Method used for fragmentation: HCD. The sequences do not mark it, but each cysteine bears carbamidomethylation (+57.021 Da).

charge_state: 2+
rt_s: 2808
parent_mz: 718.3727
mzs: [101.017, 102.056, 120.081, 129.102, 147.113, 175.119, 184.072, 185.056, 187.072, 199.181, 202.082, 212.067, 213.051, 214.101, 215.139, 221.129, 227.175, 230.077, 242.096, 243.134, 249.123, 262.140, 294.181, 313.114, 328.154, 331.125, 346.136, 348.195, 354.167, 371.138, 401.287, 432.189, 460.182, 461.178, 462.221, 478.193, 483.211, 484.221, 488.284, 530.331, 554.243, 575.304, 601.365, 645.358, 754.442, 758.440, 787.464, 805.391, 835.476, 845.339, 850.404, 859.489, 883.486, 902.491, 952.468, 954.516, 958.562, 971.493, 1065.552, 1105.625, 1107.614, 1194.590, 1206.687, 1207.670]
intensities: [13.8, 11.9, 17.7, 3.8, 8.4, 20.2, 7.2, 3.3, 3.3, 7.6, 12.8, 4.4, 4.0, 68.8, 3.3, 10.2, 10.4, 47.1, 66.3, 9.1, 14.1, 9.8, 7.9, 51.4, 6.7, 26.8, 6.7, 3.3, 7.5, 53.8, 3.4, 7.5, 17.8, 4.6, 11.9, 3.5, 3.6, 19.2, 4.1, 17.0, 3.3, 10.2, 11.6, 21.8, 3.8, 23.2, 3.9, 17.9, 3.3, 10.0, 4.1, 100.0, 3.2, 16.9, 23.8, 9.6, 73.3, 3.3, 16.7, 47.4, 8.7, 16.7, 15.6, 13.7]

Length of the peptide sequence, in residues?
Number of residues: 12.

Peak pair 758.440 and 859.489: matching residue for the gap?
Taking the difference yields 101.049, in agreement with threonine (T), residue mass 101.048.

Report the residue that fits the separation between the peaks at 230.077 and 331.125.
A difference of 101.048 is observed; it matches threonine (T), residue mass 101.048.

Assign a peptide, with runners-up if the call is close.
NDTFVTLDEILR
Est. probability: 0.99

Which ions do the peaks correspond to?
{"859.489": "y7", "958.562": "y8", "313.114": "b3-H2O", "1105.625": "y9", "230.077": "b2", "331.125": "b3", "758.440": "y6", "645.358": "y5", "175.119": "y1", "460.182": "b4-H2O", "120.081": "immonium F", "530.331": "y4", "249.123": "int TF", "202.082": "a2", "102.056": "immonium E", "227.175": "int IL", "221.129": "int TF-CO", "243.134": "int EI", "199.181": "int IL-CO", "212.067": "b2-H2O", "213.051": "b2-NH3", "478.193": "b4", "401.287": "y3", "215.139": "int TL"}

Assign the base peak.
m/z 859.489 is identified as y7, representing the last 7 residues (TLDEILR), charge 1+.

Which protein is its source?
Double-strand break repair protein MRE11 (MRE11, P49959), residues 34 to 45.

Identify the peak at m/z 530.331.
m/z 530.331 is labelled y4, which refers to the last 4 residues (EILR), charge 1+.